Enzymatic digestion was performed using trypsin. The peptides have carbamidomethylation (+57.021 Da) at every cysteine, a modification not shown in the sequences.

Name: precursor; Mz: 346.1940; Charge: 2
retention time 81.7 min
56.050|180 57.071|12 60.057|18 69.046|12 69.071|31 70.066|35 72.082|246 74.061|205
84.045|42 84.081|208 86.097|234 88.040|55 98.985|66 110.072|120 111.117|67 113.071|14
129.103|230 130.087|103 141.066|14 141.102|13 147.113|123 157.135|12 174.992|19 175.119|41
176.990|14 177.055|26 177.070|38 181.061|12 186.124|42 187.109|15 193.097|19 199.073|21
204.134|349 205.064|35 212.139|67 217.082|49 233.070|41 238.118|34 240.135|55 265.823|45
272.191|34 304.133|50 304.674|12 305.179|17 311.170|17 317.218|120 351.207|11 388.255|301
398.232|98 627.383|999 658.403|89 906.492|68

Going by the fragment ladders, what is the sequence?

The precursor, m/z 346.1940 with charge state 2+, has neutral mass 690.373 Da.

y series from the C-terminal end, starting value H2O + H+ (19.018):
y1 147.113: +128.095 = K
y2 204.134: +57.021 = G
y3 317.218: +113.084 = L/I
y4 388.255: +71.037 = A
From the final y ion to the whole peptide (MH+): 303.13 = perhaps M(+15.99) + R (order unknown)

The b series goes from the N-terminus, and its starting value is a proton (1.007):
b2 205.064: +204.057 = perhaps G + M(+15.99) (order unknown)
b3 304.133: +99.069 = V

The steps fix [204.057 Da]VALGK, where a mass stands for residues that they leave open. Mass does not tell L from I, so L stands for either.

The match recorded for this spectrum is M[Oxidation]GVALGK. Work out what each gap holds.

204.057: M[Oxidation]G, 204.057 by calculation
Calculated mass 690.373 Da; observed 690.373 Da.

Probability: 0.99
Annotated peaks:
72.08 → imm. V
84.08 → imm. K-NH3
86.10 → imm. L/I
129.10 → y1-H2O
130.09 → y1-NH3
141.07 → b2-CH4SO
147.11 → y1
177.07 → a2
186.12 → y2-H2O
187.11 → y2-NH3
204.13 → y2
205.06 → b2
240.14 → b3-CH4SO
304.13 → b3
311.17 → b4-CH4SO
317.22 → y3
388.26 → y4